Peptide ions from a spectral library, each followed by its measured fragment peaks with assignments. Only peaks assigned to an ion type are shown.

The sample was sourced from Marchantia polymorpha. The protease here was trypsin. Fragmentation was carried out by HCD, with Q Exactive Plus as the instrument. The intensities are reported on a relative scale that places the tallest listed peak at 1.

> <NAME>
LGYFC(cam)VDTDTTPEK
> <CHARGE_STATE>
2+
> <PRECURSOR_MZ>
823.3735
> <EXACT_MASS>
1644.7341
mz	Rel. Int.	annotation
102.055	0.023	E immonium
120.081	0.187	F immonium
129.102	0.073	y1-H2O
130.086	0.036	y1-NH3
133.043	0.037	C(cam) immonium
136.075	1.000	Y immonium
143.117	0.022	a2
147.112	0.094	y1
171.112	0.069	b2
193.097	0.024	internal GY-CO
221.092	0.030	internal GY
227.103	0.047	internal PE
258.144	0.037	y2-H2O
276.155	0.035	y2
283.143	0.160	internal YF-CO
308.105	0.093	internal FC(cam)
311.138	0.047	internal YF
316.165	0.029	b3-H2O
334.175	0.354	b3
355.196	0.040	y3-H2O
368.158	0.046	internal GYF
373.207	0.493	y3
375.133	0.039	internal C(cam)VD
453.248	0.119	a4
471.170	0.048	internal YFC(cam)
474.256	0.106	y4
481.242	0.033	b4
575.303	0.120	y5
583.256	0.055	y10^2+
656.784	0.048	y11^2+
690.327	0.057	y6
791.376	0.143	y7
888.390	0.024	y8-H2O
906.401	0.449	y8
987.451	0.034	y9-H2O
1005.470	0.398	y9
1147.486	0.041	y10-H2O
1148.483	0.056	y10-NH3
1165.500	0.576	y10
1312.566	0.303	y11
1532.652	0.065	y13
Estimated confidence: firm